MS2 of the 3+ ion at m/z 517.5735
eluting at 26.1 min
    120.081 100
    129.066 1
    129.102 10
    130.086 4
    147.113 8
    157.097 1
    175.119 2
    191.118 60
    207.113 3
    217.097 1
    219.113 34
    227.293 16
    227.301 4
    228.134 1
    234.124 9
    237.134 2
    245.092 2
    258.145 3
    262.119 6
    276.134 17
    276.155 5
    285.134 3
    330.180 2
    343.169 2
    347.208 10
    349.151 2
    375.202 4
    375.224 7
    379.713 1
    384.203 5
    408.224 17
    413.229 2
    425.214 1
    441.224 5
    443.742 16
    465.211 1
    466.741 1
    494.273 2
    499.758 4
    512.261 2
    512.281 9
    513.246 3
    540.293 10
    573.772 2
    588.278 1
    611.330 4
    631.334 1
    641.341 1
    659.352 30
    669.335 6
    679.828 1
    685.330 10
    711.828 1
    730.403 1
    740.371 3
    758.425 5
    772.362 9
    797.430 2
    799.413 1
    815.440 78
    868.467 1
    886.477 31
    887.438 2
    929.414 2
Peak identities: none
Potential peptides: not identified

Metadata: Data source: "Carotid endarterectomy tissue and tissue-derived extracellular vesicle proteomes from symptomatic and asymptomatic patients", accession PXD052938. Sample from Homo sapiens. The protease used was trypsin. The fragmentation method was HCD, and the measurements were made on Orbitrap Exploris 480.